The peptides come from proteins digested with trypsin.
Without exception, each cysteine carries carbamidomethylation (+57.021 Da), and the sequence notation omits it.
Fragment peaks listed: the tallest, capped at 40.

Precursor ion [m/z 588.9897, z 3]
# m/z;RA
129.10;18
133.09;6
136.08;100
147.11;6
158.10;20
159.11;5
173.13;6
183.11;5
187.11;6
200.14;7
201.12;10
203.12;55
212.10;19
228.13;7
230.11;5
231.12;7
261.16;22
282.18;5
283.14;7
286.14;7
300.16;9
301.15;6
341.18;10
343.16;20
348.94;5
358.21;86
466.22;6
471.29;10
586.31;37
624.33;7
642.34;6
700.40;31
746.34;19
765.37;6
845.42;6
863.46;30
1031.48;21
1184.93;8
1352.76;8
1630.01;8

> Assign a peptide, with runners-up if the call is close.
ISVNLDLFYTQLPNK [0.99]

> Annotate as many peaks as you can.
136.08 = Y immonium, 358.21 = y3, 700.40 = y6, 863.46 = y7, 261.16 = y2, 343.16 = int. NLD, 212.10 = int. PN, 129.10 = y1-H2O, 201.12 = b2, 471.29 = y4, 341.18 = y3-NH3, 200.14 = int. NL-CO, 228.13 = int. NL, 283.14 = int. SVN-H2O, 624.33 = b6-H2O, 301.15 = int. SVN, 173.13 = a2, 642.34 = b6, 187.11 = int. SV, 147.11 = y1, 282.18 = b3-H2O, 230.11 = int. TQ, 159.11 = int. SV-CO, 183.11 = b2-H2O

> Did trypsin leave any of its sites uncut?
No.

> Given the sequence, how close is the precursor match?
Taking 588.9892 as the calculated m/z, the error equals +0.8 ppm.

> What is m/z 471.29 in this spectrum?
The signal at m/z 471.29 corresponds to y4, namely the last 4 residues (LPNK), charge 1+.

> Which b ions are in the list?
b2 and b6.